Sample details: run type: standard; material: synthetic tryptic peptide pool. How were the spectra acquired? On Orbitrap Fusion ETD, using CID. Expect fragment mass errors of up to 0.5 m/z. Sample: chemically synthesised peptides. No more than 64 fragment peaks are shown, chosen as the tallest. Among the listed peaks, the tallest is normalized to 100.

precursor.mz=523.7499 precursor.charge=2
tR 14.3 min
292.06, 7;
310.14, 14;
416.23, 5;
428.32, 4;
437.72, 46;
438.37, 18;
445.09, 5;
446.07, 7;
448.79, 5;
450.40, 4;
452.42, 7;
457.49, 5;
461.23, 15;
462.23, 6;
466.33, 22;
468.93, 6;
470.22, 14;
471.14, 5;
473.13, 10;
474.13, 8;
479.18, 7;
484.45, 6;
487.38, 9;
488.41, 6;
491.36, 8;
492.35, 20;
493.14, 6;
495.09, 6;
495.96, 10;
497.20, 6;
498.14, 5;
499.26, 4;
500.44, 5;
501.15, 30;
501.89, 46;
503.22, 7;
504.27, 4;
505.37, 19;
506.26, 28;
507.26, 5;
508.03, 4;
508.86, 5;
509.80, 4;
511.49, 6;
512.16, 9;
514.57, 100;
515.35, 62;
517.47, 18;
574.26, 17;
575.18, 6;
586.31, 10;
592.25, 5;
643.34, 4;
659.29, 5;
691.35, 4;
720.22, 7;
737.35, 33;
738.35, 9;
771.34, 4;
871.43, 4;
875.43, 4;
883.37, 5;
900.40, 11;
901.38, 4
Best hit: DGHYLGGAEK
Confidence: 99%
PTMs: none
Explained intensity: 41%
Cleavages seen: 8 of 9
Neutral mass: 1045.485 Da
Cleavage: one end was not made by the enzyme
Fragment annotation: 292.06 b3-H2O | 310.14 b3 | 437.72 y8(2+) | 445.09 a4 | 461.23 y5 | 462.23 y5 13C | 466.33 y9(2+) | 473.13 b4 | 514.57 precursor-H2O(2+) | 574.26 y6 | 575.18 y6 13C | 586.31 b5 | 643.34 b6 | 737.35 y7 | 738.35 y7 13C | 771.34 b8 | 900.40 b9 | 901.38 b9 13C